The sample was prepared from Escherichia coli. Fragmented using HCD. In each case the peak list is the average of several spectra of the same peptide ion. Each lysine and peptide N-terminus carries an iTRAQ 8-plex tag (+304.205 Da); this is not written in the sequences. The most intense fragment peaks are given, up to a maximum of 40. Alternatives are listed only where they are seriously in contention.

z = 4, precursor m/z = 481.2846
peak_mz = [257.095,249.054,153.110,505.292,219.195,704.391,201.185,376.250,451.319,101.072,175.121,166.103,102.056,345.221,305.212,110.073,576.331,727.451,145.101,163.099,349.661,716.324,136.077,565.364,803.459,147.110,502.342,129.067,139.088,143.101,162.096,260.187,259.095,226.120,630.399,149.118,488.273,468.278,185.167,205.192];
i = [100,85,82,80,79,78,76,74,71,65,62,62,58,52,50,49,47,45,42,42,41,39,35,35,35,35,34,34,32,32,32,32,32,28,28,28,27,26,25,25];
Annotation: 451.32 (y1 +K) | 565.36 (y2 +N) | 376.25 (b1 +A) | 505.29 (b2 +E) | 576.33 (b3 +A) | 704.39 (b4 +Q) | 803.46 (b5 +V) | 101.07 (immonium Q) | 102.06 (immonium E) | 305.21 (whole tag)
Rank 1: AEAQVIIEQANK (confident, 99%)
PTMs: only the fixed ones; Theoretical neutral mass: 1921.1094 Da; Protein: ATP synthase subunit b (atpF, P0ABA0); Protein positions: 70-81; Organism: Escherichia coli; Order taken from the database: I6-A10